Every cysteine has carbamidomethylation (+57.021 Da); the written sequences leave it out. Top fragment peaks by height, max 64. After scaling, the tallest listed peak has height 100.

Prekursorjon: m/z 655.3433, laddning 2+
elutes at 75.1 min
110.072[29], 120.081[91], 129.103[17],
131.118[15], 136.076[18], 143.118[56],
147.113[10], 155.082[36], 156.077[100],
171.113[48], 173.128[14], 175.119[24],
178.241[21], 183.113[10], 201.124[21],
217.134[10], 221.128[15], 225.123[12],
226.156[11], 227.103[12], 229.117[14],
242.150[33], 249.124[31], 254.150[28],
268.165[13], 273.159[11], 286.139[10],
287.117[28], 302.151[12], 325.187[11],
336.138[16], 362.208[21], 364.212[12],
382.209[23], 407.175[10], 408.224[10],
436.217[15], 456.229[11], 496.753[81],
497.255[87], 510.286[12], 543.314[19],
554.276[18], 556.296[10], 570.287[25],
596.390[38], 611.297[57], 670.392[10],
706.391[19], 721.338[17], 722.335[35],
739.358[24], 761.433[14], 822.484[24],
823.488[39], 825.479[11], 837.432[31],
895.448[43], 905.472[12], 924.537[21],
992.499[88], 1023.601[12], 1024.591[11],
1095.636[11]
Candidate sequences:
1) AVFPGVQGGPLMH - secure
Molecular formula: C60H92N16O15S
Calculated monoisotopic mass: 1308.6649 Da
Share of listed intensity explained: 57%
Cleavages seen: 9 of 12
Neutral mass: 1308.672 Da
Specificity: one end was not made by the enzyme
Peak annotations: 156.077 y(1), 120.081 imm(F), 992.499 y(10), 497.255 y(4), 496.753 y(10)^2, 611.297 y(6), 143.118 a(2), 171.113 b(2), 895.448 y(9), 155.082 int PG, 722.335 y(7)-NH3, 110.072 imm(H), 254.150 int PGV, 287.117 y(2), 570.287 y(11)^2, 739.358 y(7), 382.209 int PGVQ, 554.276 y(5), 268.165 int GPL, 302.151 int FPG, 325.187 int GGPL

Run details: The sample material stems from Moorella thermoacetica ATCC 39073. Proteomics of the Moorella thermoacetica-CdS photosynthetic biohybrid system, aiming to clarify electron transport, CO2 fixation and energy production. Recorded for this sample: strain: ATCC 39073. Digestion enzyme: trypsin. Precursors were fragmented using HCD; instrument: Orbitrap Fusion Lumos.